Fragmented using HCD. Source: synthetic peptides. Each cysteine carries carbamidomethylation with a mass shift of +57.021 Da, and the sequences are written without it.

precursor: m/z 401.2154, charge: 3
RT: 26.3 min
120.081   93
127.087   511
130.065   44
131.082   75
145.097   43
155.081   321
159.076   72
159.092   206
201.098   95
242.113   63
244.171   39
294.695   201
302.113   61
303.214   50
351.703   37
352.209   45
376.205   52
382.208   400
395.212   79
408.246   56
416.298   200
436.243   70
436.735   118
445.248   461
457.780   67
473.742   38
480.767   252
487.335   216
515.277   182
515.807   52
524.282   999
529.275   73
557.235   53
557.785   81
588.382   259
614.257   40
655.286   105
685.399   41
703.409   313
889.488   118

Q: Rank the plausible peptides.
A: {"GPSAWDTAIRK": "99%"}

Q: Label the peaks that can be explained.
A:
127.087  a2
131.082  internal SA-CO
155.081  b2
159.076  internal SA
159.092  immonium W
242.113  b3
244.171  y4²⁺
294.695  y5²⁺
302.113  internal WD
303.214  y2
352.209  y6²⁺
382.208  y10³⁺
395.212  precursor-H2O³⁺
416.298  y3
436.243  y7-H2O²⁺
436.735  y7-NH3²⁺
445.248  y7²⁺
480.767  y8²⁺
487.335  y4
515.277  y9-H2O²⁺
524.282  y9²⁺
557.235  internal PSAWD
588.382  y5
614.257  b6
685.399  y6-H2O
703.409  y6
889.488  y7